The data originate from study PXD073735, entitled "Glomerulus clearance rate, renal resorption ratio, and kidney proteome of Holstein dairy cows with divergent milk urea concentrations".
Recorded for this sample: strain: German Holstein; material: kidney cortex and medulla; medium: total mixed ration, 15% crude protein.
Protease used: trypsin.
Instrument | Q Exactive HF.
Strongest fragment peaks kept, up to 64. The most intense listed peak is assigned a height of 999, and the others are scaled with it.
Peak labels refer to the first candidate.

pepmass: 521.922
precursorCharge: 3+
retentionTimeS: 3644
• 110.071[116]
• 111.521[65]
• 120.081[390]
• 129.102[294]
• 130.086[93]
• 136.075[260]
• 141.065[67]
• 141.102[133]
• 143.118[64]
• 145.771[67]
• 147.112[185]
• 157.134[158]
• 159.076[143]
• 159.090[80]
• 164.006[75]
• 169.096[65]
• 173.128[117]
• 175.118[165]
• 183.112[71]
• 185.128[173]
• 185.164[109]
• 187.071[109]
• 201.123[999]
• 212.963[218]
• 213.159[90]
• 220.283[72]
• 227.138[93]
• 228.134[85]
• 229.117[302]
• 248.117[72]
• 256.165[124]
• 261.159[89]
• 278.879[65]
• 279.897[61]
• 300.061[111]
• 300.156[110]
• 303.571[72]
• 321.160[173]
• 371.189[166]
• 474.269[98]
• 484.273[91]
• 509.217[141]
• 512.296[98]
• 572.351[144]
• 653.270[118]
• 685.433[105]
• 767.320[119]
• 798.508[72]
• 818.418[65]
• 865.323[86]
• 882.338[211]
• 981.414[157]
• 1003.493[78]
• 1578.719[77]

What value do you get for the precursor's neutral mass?
1562.744 Da, found by subtracting 1.00728 from the m/z and multiplying the difference by 3.

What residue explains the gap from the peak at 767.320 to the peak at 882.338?
The residue mass of aspartate (D) is 115.027, which matches the gap of 115.018.

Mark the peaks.
- 147.112: y1
- 321.160: y2
- 509.217: y4
- 653.270: y6
- 767.320: y7
- 882.338: y8
- 981.414: y9
- 229.117: b2
- 300.156: b3
- 371.189: b4
- 484.273: b5
- 129.102: y1-H2O
- 130.086: y1-NH3
- 865.323: y8-NH3
- 201.123: a2
- 256.165: int IAA

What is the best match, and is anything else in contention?
DIAALVVDNGSGMC(+71.04)K
Confidence in the match: very high, 99%

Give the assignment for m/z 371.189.
At m/z 371.189 the ion is b4, which denotes the first 4 residues (DIAA), charge 1+.

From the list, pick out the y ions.
y1, y2, y4, y6, y7, y8 and y9.

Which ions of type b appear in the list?
b2, b3, b4 and b5.

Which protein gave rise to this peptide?
Actin, cytoplasmic 1 (ACTB, P60712), residues 4 to 18.